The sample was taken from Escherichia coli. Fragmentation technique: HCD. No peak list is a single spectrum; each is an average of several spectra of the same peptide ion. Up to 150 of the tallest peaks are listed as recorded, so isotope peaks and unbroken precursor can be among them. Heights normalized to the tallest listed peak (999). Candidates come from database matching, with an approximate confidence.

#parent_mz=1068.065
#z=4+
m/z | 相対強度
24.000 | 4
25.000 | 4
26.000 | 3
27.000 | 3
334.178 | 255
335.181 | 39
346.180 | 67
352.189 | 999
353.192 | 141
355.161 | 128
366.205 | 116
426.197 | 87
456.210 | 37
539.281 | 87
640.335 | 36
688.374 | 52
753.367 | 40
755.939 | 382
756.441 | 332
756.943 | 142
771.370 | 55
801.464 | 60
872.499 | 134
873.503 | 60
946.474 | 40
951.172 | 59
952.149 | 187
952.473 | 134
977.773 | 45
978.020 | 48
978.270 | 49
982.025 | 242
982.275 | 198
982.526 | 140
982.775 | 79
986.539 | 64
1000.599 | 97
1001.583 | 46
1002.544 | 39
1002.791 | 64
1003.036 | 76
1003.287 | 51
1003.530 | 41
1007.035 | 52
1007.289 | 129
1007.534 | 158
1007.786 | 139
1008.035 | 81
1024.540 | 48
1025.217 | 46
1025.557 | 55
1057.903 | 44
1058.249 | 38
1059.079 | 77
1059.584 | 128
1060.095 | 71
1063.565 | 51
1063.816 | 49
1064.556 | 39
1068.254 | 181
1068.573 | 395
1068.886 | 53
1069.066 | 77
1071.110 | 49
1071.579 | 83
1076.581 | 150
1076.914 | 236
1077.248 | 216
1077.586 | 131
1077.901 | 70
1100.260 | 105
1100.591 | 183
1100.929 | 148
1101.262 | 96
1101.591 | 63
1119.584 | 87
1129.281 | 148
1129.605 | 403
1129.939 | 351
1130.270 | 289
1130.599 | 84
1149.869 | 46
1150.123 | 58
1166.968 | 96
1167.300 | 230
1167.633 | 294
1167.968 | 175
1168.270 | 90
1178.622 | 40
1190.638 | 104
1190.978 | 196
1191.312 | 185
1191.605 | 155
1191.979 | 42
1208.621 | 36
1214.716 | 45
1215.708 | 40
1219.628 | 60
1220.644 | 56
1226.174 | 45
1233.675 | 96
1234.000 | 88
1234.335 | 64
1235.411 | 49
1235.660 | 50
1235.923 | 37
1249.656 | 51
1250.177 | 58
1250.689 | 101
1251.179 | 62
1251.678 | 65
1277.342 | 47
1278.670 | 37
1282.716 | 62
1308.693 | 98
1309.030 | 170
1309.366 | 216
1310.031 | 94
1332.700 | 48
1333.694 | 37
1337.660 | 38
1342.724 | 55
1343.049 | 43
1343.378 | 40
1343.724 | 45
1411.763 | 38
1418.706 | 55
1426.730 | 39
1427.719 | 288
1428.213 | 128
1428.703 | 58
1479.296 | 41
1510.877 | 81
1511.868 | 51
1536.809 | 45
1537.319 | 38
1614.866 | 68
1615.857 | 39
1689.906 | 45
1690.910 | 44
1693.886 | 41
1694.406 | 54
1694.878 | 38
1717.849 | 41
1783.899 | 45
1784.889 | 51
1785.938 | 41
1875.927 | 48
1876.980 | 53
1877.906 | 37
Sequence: IMTPEQALSAGVDYMVIGRPVTQSVDPAQTLKAINASLQR
P(correct): 90%
Elemental formula: C185H310N52O59S2; Matched intensity: 45%; Source protein: Orotidine 5'-phosphate decarboxylase (pyrF, P08244); Order not fixed by the main ion series: I1-M2, P4-Q6, G11-V12, D13-D26, P27-Q29, T30-L31, N35-R40
Assigned peaks: 346.180 (b3) | 355.161 (PEQ internal) | 426.197 (PEQA internal) | 456.210 (TPEQ internal) | 539.281 (PEQAL internal) | 688.374 (y6) | 753.367 (b7-H2O) | 755.939 (y14²⁺) | 756.441 (y14²⁺+i) | 756.943 (y14²⁺+2i) | 771.370 (b7) | 801.464 (y7) | 872.499 (y8) | 873.503 (y8+i) | 1000.599 (y9) | 1007.035 (y38⁴⁺) | 1007.289 (y38⁴⁺+i) | 1007.534 (y38⁴⁺+2i) | 1007.786 (y38⁴⁺+3i) | 1024.540 (y28³⁺) | 1063.565 (p-H2O⁴⁺) | 1063.816 (p-NH3⁴⁺) | 1076.581 (y30³⁺) | 1076.914 (y30³⁺+i) | 1077.248 (y30³⁺+2i) | 1077.586 (y30³⁺+3i) | 1100.260 (y31³⁺) | 1100.591 (y31³⁺+i) | 1100.929 (y31³⁺+2i) | 1101.262 (y31³⁺+3i) | 1129.281 (y32³⁺) | 1129.605 (y32³⁺+i) | 1129.939 (y32³⁺+2i) | 1130.270 (y32³⁺+3i) | 1166.968 (y33³⁺) | 1167.300 (y33³⁺+i) | 1167.633 (y33³⁺+2i) | 1167.968 (y33³⁺+3i) | 1190.638 (y34³⁺) | 1190.978 (y34³⁺+i) | 1191.312 (y34³⁺+2i) | 1214.716 (y11) | 1215.708 (y11+i) | 1308.693 (y37³⁺) | 1309.030 (y37³⁺+i) | 1309.366 (y37³⁺+2i) | 1510.877 (y14) | 1511.868 (y14+i)